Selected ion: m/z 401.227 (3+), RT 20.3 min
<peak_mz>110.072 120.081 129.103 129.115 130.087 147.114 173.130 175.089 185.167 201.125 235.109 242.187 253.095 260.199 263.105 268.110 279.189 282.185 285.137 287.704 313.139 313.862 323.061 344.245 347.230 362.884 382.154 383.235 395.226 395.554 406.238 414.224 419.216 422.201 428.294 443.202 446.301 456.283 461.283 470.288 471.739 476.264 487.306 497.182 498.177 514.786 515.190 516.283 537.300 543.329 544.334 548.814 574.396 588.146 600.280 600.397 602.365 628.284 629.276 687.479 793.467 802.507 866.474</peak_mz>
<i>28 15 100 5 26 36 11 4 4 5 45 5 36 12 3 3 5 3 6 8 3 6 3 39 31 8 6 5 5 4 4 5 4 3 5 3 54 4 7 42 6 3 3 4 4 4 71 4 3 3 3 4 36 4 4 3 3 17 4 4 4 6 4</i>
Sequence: DFHDIKVSLK, probability 0.99
PTMs: none
Chemical formula: C55H88N14O16
Bond coverage: 9 of 9
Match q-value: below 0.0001
Protein: 4-hydroxy-3-methylbut-2-en-1-yl diphosphate synthase (flavodoxin) (ispG, A0A4P6HJW6)
Position in protein: 173-182
Peaks accounted for:
m/z 147.11: y1
m/z 260.20: y2
m/z 347.23: y3
m/z 446.30: y4
m/z 574.40: y5
m/z 287.70: y5 2+
m/z 687.48: y6
m/z 344.25: y6 2+
m/z 802.51: y7
m/z 470.29: y8 2+
m/z 313.86: y8 3+
m/z 362.88: y9 3+
m/z 263.11: b2
m/z 515.19: b4
m/z 628.28: b5
m/z 471.74: b8 2+
m/z 129.10: y1-H2O
m/z 130.09: y1-NH3
m/z 242.19: y2-H2O
m/z 428.29: y4-H2O
m/z 279.19: y5-NH3 2+
m/z 461.28: y8-H2O 2+
m/z 382.15: b3-H2O
m/z 497.18: b4-H2O
m/z 419.22: b7-H2O 2+
m/z 235.11: a2
m/z 600.28: a5
m/z 395.23: prec-H2O 3+
m/z 395.55: prec-NH3 3+
m/z 173.13: internal-SL-CO
m/z 201.13: internal-SL
m/z 253.10: internal-HD
m/z 285.14: internal-FH
m/z 456.28: internal-DIKV
m/z 110.07: immonium H
m/z 120.08: immonium F

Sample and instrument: Sample conditions: material: cells; genotype: wild type; treatment: electron donor: ethanol; dose: 20 mM; medium: sulfate basal medium with cobalt and vitamin B12; time: mid-exponential phase. The sample was digested using trypsin. The mass spectrometer used was Orbitrap Exploris 480, with HCD as the fragmentation method.